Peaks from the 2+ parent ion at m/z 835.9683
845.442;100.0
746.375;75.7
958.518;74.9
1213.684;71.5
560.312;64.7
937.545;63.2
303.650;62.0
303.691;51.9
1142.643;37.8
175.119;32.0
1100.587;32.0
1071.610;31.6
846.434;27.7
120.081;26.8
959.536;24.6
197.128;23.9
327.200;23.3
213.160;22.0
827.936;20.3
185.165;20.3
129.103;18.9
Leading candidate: IVNMAALLVADVNATR
Confidence: secure, 99%
Molecular formula: C72H127N21O22S | Theoretical neutral mass: 1669.9185 Da | Matched intensity: 61% | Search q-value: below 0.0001
Matched peaks:
mz,ion
175.119,y1
185.165,a2
213.160,b2
327.200,b3
560.312,y5
746.375,y7
845.442,y8
958.518,y9
1071.610,y10
1142.643,y11
1213.684,y12

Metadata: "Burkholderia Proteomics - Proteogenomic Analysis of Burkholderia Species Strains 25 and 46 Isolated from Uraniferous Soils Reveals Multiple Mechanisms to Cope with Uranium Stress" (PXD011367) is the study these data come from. Sample species: Burkholderia sp. H5.7(2011). Experimental condition: strain: SRS-46; genome: SAMN08567954; material: cells; treatment: uranyl nitrate; dose: 1000 µM uranium; time: 1 day; medium: 4 M medium with 0.04% yeast extract. Protease: trypsin. Instrument = Q Exactive.